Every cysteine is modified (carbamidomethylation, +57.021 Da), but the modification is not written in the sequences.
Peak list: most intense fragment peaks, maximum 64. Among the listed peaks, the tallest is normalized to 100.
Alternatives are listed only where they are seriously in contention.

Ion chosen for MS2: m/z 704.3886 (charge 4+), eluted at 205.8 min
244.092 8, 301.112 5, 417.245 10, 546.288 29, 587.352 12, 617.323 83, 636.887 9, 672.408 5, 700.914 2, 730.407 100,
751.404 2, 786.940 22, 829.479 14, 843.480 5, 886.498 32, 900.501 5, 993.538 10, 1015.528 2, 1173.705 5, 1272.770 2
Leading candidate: SIGHDLKPVLIVAGN[+0.9840]GLNEGVIAELER
How sure: 95%
Molecular formula: C124H208N34O40
Protein match: RNA binding protein (PP_4720, Q88DU9)
Location: 13-39
Protein's organism: Pseudomonas putida
Measured neutral mass: 2813.525 Da
Order taken from the database: S1-K7, P8-I11, N15-G16, L25-R27
Interpreted peaks: 417.25 y3+, 546.29 y4+, 617.32 y5+, 730.41 y6+, 829.48 y7+, 886.50 y8+, 1015.53 y9+, 751.40 b7+, 1173.71 b11+, 587.35 b11++, 1272.77 b12+, 636.89 b12++, 672.41 b13++, 700.91 b14++, 786.94 b16++, 843.48 b17++, 900.50 b18++, 993.54 b20++, 244.09 internal NE, 301.11 internal NEG

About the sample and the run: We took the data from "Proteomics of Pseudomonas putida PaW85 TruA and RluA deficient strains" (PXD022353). The sample originates from Pseudomonas putida KT2440. Conditions of this sample: strain: PaW85 (KT2440 isogenic); material: whole cells; genotype: rluA deletion; medium: M9 glucose + casamino acids; time: mid-log phase. Protease for the digest: trypsin. MS/MS acquired on LTQ Orbitrap XL.